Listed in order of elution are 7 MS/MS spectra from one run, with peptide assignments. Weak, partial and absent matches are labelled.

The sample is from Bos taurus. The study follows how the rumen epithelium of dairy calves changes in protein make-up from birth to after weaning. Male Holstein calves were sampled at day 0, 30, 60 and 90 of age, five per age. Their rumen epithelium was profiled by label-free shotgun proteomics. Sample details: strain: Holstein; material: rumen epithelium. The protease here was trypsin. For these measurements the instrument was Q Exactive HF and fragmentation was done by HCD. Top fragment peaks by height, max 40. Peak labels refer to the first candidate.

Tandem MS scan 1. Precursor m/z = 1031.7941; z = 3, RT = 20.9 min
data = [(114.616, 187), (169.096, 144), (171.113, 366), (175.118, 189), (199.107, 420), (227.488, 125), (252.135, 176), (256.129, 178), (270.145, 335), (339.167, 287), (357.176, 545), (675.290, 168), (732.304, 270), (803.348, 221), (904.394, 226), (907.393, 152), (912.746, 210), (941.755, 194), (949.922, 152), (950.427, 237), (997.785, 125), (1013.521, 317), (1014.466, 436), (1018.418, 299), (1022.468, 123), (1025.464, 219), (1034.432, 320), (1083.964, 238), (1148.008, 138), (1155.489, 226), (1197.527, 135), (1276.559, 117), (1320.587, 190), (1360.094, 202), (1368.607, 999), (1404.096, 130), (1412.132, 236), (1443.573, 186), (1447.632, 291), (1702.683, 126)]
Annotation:
175.118,y1 +R
675.290,y5
732.304,y6 +G
803.348,y7 +A
904.394,y8 +T
1155.489,y10 +HN
1443.573,y12 +C[Carbamidomethyl]Q
1702.683,y14 +C[Carbamidomethyl]V
1034.432,y17++ +HEV
1083.964,y18++ +V
1148.008,y19++ +Q
1197.527,y20++ +V
1276.559,y22++ +SA
1368.607,y24++ +PS
1412.132,y25++ +S
941.755,y25+++
1447.632,y26++ +A
997.785,y27+++ +P
199.107,b2 +TP
270.145,b3 +A
357.176,b4 +S
1360.094,y24-NH3++
252.135,b3-H2O
339.167,b4-H2O
171.113,a2
1025.464,precursor-H2O+++
169.096,int PA
256.129,int PAS
Proposed sequence: TPASPSSAVQVHEVC[Carbamidomethyl]VC[Carbamidomethyl]QHNTAGPNC[Carbamidomethyl]ER selected as M+1 99%

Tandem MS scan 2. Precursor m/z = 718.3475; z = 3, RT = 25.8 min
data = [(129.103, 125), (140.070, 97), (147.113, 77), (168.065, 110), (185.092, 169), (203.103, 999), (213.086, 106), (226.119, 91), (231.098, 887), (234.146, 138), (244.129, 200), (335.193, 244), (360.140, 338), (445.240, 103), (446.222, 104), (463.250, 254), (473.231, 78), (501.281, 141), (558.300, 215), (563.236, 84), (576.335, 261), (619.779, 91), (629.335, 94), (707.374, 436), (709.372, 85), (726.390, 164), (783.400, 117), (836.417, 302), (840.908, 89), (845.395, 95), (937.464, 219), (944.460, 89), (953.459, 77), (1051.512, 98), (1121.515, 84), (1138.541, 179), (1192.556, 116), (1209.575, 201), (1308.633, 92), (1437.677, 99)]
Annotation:
147.113,y1 +K
234.146,y2 +S
335.193,y3 +T
463.250,y4 +Q
576.335,y5 +I
707.374,y6 +M
836.417,y7 +E
937.464,y8 +T
1051.512,y9 +N
1138.541,y10 +S
1209.575,y11 +A
1308.633,y12 +V
1437.677,y13 +E
783.400,y14++ +K
840.908,y15++ +N[Deamidated]
231.098,b2 +TE
360.140,b3 +E
473.231,b4 +L
845.395,b7 +N[Deamidated]KE
944.460,b8 +V
129.103,y1-H2O
445.240,y4-H2O
446.222,y4-NH3
1121.515,y10-NH3
1192.556,y11-NH3
953.459,y17-NH3++
213.086,b2-H2O
203.103,a2
244.129,int N[Deamidated]K
Proposed sequence: TEELN[Deamidated]KEVASNTEMIQTSK 95%

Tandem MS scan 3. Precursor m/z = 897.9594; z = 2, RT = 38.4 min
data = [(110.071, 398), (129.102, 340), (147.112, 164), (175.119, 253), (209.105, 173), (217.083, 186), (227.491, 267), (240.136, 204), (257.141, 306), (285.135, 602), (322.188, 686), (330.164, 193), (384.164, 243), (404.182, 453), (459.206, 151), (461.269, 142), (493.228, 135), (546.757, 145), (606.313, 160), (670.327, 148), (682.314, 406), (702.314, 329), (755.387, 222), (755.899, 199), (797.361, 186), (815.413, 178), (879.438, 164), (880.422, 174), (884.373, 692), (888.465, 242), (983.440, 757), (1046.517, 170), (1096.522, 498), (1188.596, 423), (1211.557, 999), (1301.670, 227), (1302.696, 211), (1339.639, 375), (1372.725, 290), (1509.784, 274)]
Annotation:
147.112,y1 +K
461.269,y4 +NSI
888.465,y8
1188.596,y11 +GGW
1301.670,y12 +L
1372.725,y13 +A
1509.784,y14 +H
755.387,y14++
285.135,b2 +HF
493.228,b4 +HA
606.313,b5 +L
546.757,b10++
129.102,y1-H2O
404.182,b3-H2O
815.413,b15-H2O++
257.141,a2
322.188,int HAL
110.071,imm H
Proposed sequence: HFHALGGWGELQNSIK selected as M+1 99%

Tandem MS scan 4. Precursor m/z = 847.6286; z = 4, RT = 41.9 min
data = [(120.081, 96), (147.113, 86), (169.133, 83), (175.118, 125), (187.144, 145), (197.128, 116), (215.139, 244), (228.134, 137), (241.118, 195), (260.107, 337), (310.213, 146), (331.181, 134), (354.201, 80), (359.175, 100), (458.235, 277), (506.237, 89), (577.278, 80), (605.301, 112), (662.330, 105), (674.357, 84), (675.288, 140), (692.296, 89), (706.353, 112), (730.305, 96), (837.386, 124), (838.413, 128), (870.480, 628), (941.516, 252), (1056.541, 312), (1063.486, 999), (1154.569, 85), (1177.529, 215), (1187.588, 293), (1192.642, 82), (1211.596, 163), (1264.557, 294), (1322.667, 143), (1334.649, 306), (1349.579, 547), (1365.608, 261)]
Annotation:
147.113,y1 +K
577.278,y5
692.296,y6 +D
228.134,b2 +IN
675.288,y6-NH3
120.081,imm F
Proposed sequence: INQTDTKPVQMMNMEATFC[Carbamidomethyl]M[Oxidation]GHIDGVNC[Carbamidomethyl]K selected as M+1 20%; alternatively INQTDTKPVQM[Oxidation]MNMEATFC[Carbamidomethyl]MGHIDGVNC[Carbamidomethyl]K selected as M+1 10%; alternatively INQTDTKPVQMM[Oxidation]NMEATFC[Carbamidomethyl]MGHIDGVNC[Carbamidomethyl]K selected as M+1 10%; alternatively INQTDTKPVQMMNM[Oxidation]EATFC[Carbamidomethyl]MGHIDGVNC[Carbamidomethyl]K selected as M+1 10%
The peaks do not settle the modification site.

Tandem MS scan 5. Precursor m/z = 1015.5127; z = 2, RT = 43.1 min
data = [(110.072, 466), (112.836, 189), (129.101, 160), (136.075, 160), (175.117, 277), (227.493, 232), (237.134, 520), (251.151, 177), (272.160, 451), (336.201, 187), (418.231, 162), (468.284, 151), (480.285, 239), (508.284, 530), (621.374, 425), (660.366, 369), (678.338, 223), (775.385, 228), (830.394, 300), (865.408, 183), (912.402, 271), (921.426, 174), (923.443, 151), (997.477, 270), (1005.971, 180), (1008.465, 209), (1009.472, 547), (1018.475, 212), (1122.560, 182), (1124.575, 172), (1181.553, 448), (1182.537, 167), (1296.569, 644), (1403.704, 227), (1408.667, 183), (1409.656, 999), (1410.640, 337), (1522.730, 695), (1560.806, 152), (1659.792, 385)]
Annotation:
175.117,y1 +R
660.366,y6
775.385,y7 +D
1018.475,y9 +QD
1181.553,y10 +Y
1296.569,y11 +N[Deamidated]
1409.656,y12 +I
1522.730,y13 +L
1659.792,y14 +H
830.394,y14++
272.160,b3 +SAI
508.284,b5 +VH
621.374,b6 +L
237.134,int VH
251.151,int HL
110.072,imm H
136.075,imm Y
Proposed sequence: SAIVHLIN[Deamidated]YQDDAELATR 98%

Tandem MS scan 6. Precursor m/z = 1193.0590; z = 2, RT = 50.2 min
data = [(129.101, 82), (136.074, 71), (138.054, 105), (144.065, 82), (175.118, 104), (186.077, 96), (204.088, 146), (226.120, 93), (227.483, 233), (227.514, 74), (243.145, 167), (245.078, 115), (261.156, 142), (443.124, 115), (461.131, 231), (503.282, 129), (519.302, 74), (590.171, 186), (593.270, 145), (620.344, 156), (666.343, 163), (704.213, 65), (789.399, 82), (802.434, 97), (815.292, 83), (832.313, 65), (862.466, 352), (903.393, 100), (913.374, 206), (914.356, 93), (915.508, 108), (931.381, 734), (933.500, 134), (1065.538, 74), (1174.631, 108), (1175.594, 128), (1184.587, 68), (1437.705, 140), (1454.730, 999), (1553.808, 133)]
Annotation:
261.156,y2 +NK
503.282,y4 +LE
666.343,y5 +Y
862.466,y7 +PV
933.500,y8 +A
1454.730,y12
1553.808,y13 +V
461.131,b4
590.171,b5 +E
704.213,b6 +N
832.313,b7 +K
931.381,b8 +V
129.101,y1-H2O
243.145,y2-H2O
1437.705,y12-NH3
443.124,b4-H2O
815.292,b7-NH3
913.374,b8-H2O
914.356,b8-NH3
245.078,int DE
593.270,int PYFNA
136.074,imm Y
Proposed sequence: C[Pyro-carbamidomethyl]TTDENKVPYFNAPVYLENK 70%

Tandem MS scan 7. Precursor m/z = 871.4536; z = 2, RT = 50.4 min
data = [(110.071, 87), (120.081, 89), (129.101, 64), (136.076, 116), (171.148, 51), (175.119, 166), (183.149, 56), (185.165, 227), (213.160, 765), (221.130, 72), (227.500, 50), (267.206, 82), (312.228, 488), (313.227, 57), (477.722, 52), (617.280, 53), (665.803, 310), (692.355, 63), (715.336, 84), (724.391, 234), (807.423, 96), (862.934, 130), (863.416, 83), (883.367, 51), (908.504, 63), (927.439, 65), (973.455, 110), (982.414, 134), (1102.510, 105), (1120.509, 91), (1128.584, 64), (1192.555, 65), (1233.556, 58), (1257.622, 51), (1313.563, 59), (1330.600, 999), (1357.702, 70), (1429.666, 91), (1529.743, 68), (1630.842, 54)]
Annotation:
175.119,y1 +R
692.355,y5
973.455,y8 +GSH
1102.510,y9 +E
1233.556,y10 +M
617.280,y10++
1330.600,y11 +P
665.803,y11++
1429.666,y12 +V
715.336,y12++
213.160,b2 +VL
312.228,b3 +V
1313.563,y11-NH3
185.165,a2
110.071,imm H
Proposed sequence: VLVVPMEGSHWLSMR selected as M+1 99%